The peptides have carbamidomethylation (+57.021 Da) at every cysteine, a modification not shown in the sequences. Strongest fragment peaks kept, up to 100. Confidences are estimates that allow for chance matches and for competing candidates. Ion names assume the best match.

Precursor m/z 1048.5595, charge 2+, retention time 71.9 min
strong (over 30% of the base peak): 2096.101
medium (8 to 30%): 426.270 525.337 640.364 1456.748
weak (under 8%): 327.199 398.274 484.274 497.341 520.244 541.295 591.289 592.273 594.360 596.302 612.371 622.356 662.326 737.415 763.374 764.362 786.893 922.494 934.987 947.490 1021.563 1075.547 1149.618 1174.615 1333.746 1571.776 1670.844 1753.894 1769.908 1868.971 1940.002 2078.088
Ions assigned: y6 591.29; y7 +A 662.33; y8 +T 763.37; y10 +AI 947.49; y11 +Q 1075.55; y12 +V 1174.62; y15 +PGQ 1456.75; y16 +D 1571.78; y17 +V 1670.84; y18 +V 1769.91; y19 +V 1868.97; y19++ 934.99; y20 +A 1940.00; b4 327.20; b5 +V 426.27; b6 +V 525.34; b7 +D 640.36; b8 +P 737.42; b10 +GQ 922.49; b11 +V 1021.56; b12 +Q 1149.62; b14 +AI 1333.75; b7-H2O 622.36; a5 398.27; a6 497.34; a7 612.37; parent 2096.10
Proposed peptide: GVAVVVDPGQVQAITAANGMAK
Reliability: secure
Modifications: none
Formula: C90H154N26O29S
Matched intensity: 91%
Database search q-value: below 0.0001
Neutral mass: 2095.104 Da
Order not shown by the fragments: G1-V2, G9-Q10, A13-I14, A17-K22

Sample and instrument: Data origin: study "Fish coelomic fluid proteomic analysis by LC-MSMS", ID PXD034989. The digesting enzyme was trypsin. The instrument used was timsTOF Pro.